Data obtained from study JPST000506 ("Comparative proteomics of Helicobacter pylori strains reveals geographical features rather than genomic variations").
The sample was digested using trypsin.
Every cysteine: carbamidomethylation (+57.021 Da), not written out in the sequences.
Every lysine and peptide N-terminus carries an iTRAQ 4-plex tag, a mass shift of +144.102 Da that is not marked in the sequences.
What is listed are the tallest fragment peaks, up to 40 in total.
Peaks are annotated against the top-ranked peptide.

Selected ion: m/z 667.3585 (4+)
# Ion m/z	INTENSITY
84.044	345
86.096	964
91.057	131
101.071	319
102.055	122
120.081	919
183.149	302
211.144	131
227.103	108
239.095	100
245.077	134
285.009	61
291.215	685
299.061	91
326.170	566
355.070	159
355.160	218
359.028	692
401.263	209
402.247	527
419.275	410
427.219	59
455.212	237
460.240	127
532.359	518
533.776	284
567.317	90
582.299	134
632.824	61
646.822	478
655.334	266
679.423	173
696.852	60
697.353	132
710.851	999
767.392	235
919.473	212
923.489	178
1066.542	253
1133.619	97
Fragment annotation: 84.044 (imm E-H2O); 86.096 (imm L/I); 101.071 (imm Q); 102.055 (imm E); 120.081 (imm F); 183.149 (internal LP-CO); 211.144 (internal LP); 227.103 (internal PE); 245.077 (internal DE); 291.215 (y1); 326.170 (internal PLD); 355.160 (internal PEQ); 401.263 (y2-H2O); 402.247 (y2-NH3); 419.275 (y2); 455.212 (internal PLDE); 460.240 (b6(2+)); 532.359 (y3); 533.776 (b7(2+)); 567.317 (y8(2+)); 582.299 (b8(2+)); 646.822 (b9(2+)); 679.423 (y4); 710.851 (b10(2+)); 767.392 (b11(2+)); 919.473 (b6); 923.489 (y6); 1066.542 (b7); 1133.619 (y8)
Sequences that fit:
- INDRFEFPEQLPLDEFLQK: confident
Mods: only the fixed ones | Formula: C118[13C]6H188N28[15N]2O35 | Monoisotopic mass: 2665.3995 Da | Explained intensity: 85% | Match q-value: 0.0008 | Order not fixed by the main ion series: I1-E6, P12-L13, D14-E15